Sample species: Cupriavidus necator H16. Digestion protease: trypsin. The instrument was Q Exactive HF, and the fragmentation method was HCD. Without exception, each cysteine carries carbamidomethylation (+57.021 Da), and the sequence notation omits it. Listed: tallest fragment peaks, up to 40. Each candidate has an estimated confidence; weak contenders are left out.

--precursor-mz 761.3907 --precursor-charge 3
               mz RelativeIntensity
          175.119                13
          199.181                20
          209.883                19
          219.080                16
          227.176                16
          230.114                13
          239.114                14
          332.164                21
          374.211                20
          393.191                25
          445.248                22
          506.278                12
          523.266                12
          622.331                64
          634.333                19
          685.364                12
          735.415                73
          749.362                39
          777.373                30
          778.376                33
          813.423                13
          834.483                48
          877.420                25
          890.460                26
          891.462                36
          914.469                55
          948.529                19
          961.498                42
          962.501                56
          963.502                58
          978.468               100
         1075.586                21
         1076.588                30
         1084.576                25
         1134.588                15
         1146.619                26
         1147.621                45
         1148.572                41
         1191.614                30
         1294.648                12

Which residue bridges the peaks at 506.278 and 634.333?
With a residue mass of 128.059, glutamine (Q) matches the gap of 128.055.

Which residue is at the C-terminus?
R = arginine.

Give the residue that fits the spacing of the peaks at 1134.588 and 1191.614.
The spacing of 57.026 matches glycine (G), whose residue mass is 57.021.

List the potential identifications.
* THGGIGVLVNN[+0.9840]AGITQDQLAM[+15.9949]R (90%)
* THGGIGVLVN[+0.9840]NAGITQDQLAM[+15.9949]R (5%)
The fragments leave the site open.

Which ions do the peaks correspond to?
978.47 y8; 735.42 b8; 622.33 b7; 914.47 y8-CH4SO; 834.48 b9; 1148.57 y10; 749.36 y6; 1191.61 b13; 877.42 y7; 393.19 y3; 1084.58 y10-CH4SO; 332.16 internal LAM[+15.9949]; 634.33 y5; 948.53 b10; 219.08 internal AM[+15.9949]; 1134.59 b12; 239.11 b2; 813.42 y7-CH4SO; 230.11 internal TQ; 175.12 y1; 685.36 y6-CH4SO; 506.28 y4; 523.27 b6

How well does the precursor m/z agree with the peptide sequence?
Against the calculated m/z of 761.3901, the error is +0.8 ppm.

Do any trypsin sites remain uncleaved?
No missed sites.